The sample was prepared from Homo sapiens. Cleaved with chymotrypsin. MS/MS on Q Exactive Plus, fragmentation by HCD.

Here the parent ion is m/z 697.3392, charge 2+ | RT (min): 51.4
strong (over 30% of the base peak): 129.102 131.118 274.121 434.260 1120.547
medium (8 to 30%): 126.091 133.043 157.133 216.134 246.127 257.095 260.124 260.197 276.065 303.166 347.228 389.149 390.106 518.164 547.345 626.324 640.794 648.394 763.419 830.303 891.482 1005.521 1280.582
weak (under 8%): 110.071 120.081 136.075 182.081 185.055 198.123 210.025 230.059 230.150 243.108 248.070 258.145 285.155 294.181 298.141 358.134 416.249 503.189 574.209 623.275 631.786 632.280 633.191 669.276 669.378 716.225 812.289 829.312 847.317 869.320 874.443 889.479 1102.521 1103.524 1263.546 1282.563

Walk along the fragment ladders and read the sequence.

Precursor m/z 697.3392 at 2+ works out to 1392.664 Da neutral mass.

y ladder, read from the C-terminal end, beginning with water plus a proton (19.018):
y2 260.197: +241.179 = possibly K + L/I (order not shown)
y3 347.228: +87.031 = S
y4 434.260: +87.032 = S
y5 547.345: +113.085 = L/I
y6 648.394: +101.049 = T
y7 763.419: +115.025 = D
y8 891.482: +128.063 = Q
y9 1005.521: +114.039 = N
y10 1120.547: +115.026 = D
y11 1280.582: +160.035 = C(+57.02)
From: last y ion; to: whole peptide (MH+); difference: 113.09 = L/I

We read the b series from the N-terminus, starting from a proton (1.007):
b2 274.121: +273.114 = possibly C(+57.02) + L/I, or S + W (order not shown)
b3 389.149: +115.028 = D
b4 503.189: +114.040 = N
b 847.317: +344.128 = a stretch of undetermined residues

These singly charged ions give only part of the sequence: LC(cam)DNQDTLSS[241.179 Da]. Each L may be isoleucine.

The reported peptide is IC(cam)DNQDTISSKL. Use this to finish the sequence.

241.179 Da is KL, whose residues add up to 241.179.
Calculated mass 1392.655 Da; observed 1392.664 Da.

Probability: 0.90
What each peak is:
| m/z | ion |
|---|---|
| 133.043 | imm. C(cam) |
| 198.123 | int SK-H2O |
| 216.134 | int SK |
| 243.108 | int NQ |
| 246.127 | a2 |
| 248.070 | int C(cam)D-CO |
| 260.197 | y2 |
| 274.121 | b2 |
| 276.065 | int C(cam)D |
| 285.155 | int SSK-H2O |
| 303.166 | int SSK |
| 347.228 | y3 |
| 358.134 | int DNQ |
| 389.149 | b3 |
| 390.106 | int C(cam)DN |
| 416.249 | y4-H2O |
| 434.260 | y4 |
| 503.189 | b4 |
| 518.164 | int C(cam)DNQ |
| 547.345 | y5 |
| 623.275 | b11-NH3^2+ |
| 631.786 | b11^2+ |
| 632.280 | y11-NH3^2+ |
| 640.794 | y11^2+ |
| 648.394 | y6 |
| 763.419 | y7 |
| 829.312 | b7-H2O |
| 830.303 | b7-NH3 |
| 847.317 | b7 |
| 874.443 | y8-NH3 |
| 891.482 | y8 |
| 1005.521 | y9 |
| 1103.524 | y10-NH3 |
| 1120.547 | y10 |
| 1263.546 | y11-NH3 |
| 1280.582 | y11 |